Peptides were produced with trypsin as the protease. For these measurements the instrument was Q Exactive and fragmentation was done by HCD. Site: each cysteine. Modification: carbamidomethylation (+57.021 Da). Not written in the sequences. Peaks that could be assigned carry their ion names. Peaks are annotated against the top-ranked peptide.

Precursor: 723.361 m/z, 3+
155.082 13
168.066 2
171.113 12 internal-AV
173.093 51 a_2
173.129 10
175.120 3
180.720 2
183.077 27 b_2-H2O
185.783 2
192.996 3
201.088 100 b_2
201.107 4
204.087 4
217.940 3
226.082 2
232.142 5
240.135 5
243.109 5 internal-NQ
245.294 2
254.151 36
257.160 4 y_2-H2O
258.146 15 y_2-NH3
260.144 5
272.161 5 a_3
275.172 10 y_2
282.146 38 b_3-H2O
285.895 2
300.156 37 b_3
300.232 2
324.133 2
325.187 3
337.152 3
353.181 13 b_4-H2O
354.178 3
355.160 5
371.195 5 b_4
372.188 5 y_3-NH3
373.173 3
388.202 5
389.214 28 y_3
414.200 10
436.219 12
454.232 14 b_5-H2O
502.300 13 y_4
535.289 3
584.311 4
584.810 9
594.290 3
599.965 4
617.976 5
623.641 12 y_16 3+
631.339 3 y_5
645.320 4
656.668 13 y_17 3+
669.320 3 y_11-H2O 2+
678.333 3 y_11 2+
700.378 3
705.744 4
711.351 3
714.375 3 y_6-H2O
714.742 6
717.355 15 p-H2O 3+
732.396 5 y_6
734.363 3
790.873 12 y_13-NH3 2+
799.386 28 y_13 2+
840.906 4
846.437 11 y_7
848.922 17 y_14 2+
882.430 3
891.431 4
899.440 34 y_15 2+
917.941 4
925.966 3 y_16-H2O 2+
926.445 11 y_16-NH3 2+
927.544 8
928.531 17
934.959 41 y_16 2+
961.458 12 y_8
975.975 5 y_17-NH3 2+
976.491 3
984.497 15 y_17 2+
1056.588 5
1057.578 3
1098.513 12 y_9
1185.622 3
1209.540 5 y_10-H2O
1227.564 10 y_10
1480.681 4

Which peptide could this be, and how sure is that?
EAVATVNQKEHDNTEINQK, almost certain, 99%